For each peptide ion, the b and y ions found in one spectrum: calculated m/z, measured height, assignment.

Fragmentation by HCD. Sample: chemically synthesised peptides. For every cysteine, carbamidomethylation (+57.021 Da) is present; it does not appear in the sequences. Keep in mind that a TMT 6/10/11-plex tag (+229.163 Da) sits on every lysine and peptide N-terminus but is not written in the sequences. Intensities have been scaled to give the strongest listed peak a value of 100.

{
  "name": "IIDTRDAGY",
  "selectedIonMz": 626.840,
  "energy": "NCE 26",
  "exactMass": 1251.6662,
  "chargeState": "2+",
  "mz_array": [182.081, 239.103, 343.254, 414.761, 456.338, 472.274, 507.793, 536.303, 571.365, 672.413, 682.315, 797.342, 910.427],
  "intensity_array": [3.0, 4.0, 9.0, 4.0, 4.0, 14.0, 3.0, 3.0, 97.0, 2.0, 100.0, 3.0, 9.0],
  "label": ["y1", "y2", "b1", "b5^2", "b2", "b6^2", "b7^2", "b8^2", "b3", "b4", "y6", "y7", "y8"]
}

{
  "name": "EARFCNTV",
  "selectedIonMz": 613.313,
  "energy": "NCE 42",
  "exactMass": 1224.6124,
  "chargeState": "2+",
  "mz_array": [118.086, 219.134, 359.213, 367.213, 430.250, 447.229, 504.250, 554.774, 586.351, 733.419, 796.377, 867.414, 893.450, 1007.493],
  "intensity_array": [19.5, 46.3, 75.6, 12.2, 53.7, 12.2, 36.6, 19.5, 9.8, 14.6, 7.3, 100.0, 17.1, 7.3],
  "label": ["y1", "y2", "b1", "b4^2", "b2", "b5^2", "b6^2", "b7^2", "b3", "b4", "y6", "y7", "b5", "b6"]
}

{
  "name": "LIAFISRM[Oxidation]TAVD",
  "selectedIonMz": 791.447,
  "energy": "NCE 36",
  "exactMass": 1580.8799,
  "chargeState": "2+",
  "mz_array": [233.113, 343.254, 456.338, 515.834, 527.375, 639.876, 674.444, 675.394, 724.928, 787.528, 795.367, 874.560, 908.451, 1055.519, 1126.556, 1239.640],
  "intensity_array": [10.0, 100.0, 56.0, 30.0, 43.0, 3.0, 41.0, 20.0, 19.0, 34.0, 3.0, 15.0, 3.0, 4.0, 7.0, 7.0],
  "label": ["y2", "b1", "b2", "b7^2", "b3", "b9^2", "b4", "b10^2", "b11^2", "b5", "y7", "b6", "y8", "y9", "y10", "y11"]
}

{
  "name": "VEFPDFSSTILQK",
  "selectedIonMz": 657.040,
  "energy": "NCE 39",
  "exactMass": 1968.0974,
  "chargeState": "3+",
  "mz_array": [329.239, 376.276, 458.281, 504.334, 605.350, 617.418, 730.502, 817.429, 831.550, 918.582, 964.498, 1051.530, 1239.609],
  "intensity_array": [7.0, 64.0, 19.0, 72.0, 56.0, 78.0, 14.0, 100.0, 3.0, 4.0, 18.0, 9.0, 4.0],
  "label": ["b1", "y1", "b2", "y2", "b3", "y3", "y4", "b5", "y5", "y6", "b6", "b7", "b9"]
}

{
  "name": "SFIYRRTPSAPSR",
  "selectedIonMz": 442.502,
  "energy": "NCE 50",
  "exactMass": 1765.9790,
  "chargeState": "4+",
  "mz_array": [175.119, 180.106, 262.151, 307.666, 317.202, 351.545, 359.204, 430.241, 446.589, 448.763, 464.271, 484.269, 514.291, 517.273, 526.814, 577.355, 614.326, 652.365, 669.380, 715.373, 740.418, 896.519],
  "intensity_array": [90.0, 7.0, 33.0, 1.0, 100.0, 2.0, 55.0, 16.0, 2.0, 8.0, 85.0, 2.0, 2.0, 17.0, 1.0, 24.0, 15.0, 2.0, 1.0, 3.0, 5.0, 1.0],
  "label": ["y1", "y3^2", "y2", "y6^2", "b1", "b6^3", "y3", "y4", "b9^3", "b5^2", "b2", "y12^3", "y9^2", "y5", "b6^2", "b3", "y6", "y11^2", "b9^2", "y7", "b4", "b5"]
}

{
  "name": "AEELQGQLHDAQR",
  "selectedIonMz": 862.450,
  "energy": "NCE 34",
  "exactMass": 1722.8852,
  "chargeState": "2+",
  "mz_array": [175.119, 301.207, 303.178, 374.215, 430.250, 489.242, 559.292, 618.333, 626.300, 672.377, 675.846, 711.365, 739.385, 775.394, 800.435, 857.457, 867.443, 924.465, 985.515, 1052.523, 1098.599, 1165.607, 1235.658, 1294.650, 1350.685, 1423.692],
  "intensity_array": [48.0, 27.0, 6.0, 100.0, 37.0, 17.0, 64.0, 7.0, 15.0, 30.0, 26.0, 6.0, 10.0, 4.0, 28.0, 19.0, 3.0, 22.0, 46.0, 16.0, 20.0, 22.0, 6.0, 13.0, 15.0, 15.0],
  "label": ["y1", "b1", "y2", "y3", "b2", "y4", "b3", "b9^2", "y5", "b4", "b10^2", "b11^2", "y6", "b12^2", "b5", "b6", "y7", "y8", "b7", "y9", "b8", "y10", "b9", "y11", "b10", "y12"]
}